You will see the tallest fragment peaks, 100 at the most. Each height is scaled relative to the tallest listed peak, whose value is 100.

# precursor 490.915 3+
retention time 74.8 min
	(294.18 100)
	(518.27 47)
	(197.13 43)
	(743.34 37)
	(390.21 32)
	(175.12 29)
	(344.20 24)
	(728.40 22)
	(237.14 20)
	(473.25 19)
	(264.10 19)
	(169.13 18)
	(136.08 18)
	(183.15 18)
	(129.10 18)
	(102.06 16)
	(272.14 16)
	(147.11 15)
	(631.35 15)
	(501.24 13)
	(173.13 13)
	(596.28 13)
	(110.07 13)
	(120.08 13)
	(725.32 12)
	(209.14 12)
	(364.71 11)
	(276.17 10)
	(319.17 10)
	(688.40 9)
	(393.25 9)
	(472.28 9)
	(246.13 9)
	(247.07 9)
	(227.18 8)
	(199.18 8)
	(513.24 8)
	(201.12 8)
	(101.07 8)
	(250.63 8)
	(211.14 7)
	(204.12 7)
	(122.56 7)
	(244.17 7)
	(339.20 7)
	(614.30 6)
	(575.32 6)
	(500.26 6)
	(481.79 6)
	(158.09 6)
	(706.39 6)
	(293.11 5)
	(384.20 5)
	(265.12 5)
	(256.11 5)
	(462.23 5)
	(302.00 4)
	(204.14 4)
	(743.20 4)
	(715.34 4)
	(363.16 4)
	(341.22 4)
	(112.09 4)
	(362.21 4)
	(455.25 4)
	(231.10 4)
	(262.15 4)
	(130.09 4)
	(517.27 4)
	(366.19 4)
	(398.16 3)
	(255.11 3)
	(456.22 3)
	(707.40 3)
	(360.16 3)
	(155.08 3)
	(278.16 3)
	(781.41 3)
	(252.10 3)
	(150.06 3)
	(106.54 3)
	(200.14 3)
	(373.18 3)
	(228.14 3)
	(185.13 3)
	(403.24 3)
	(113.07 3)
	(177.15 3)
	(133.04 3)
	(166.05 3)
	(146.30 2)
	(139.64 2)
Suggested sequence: HVFETEPLQASGR (secure)
PTMs: none
Chemical formula: C64H99N19O21
Calculated monoisotopic mass: 1469.7263 Da
Matched intensity: 40%
Bonds covered: 10 of 12
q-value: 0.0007
Protein match: Xin actin-binding repeat-containing protein 1 (XIRP1, Q702N8)
Protein positions: 661-673
Taxon: Homo sapiens
Observed mass: 1469.723 Da
Order not fixed by the main ion series: H1-V2, S11-G12
Assigned peaks: immonium Q = 101.07 | immonium E = 102.06 | immonium H = 110.07 | immonium R-NH3 = 112.09 | immonium F = 120.08 | y1-NH3 = 158.09 | y1 = 175.12 | a2 = 209.14 | b2 = 237.14 | y5-H2O²⁺ = 250.63 | y3 = 319.17 | internal PLQ = 339.20 | b6-H2O²⁺ = 363.16 | y7²⁺ = 364.71 | b3-H2O = 366.19 | y4-NH3 = 373.18 | b3 = 384.20 | y4 = 390.21 | y5-H2O = 500.26 | y5-NH3 = 501.24 | b4 = 513.24 | y5 = 518.27 | b5-H2O = 596.28 | b5 = 614.30 | y6 = 631.35 | a6 = 715.34 | b6-H2O = 725.32 | y7 = 728.40 | b6 = 743.34

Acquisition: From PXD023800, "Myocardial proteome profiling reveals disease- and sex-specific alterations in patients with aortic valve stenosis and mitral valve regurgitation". Sample source (organism): Homo sapiens. Sample conditions: run type: pooled QC; method: Q Exactive HF-X, label-free data-dependent acquisition, unfractionated. Enzyme: trypsin. Peptides were fragmented with HCD.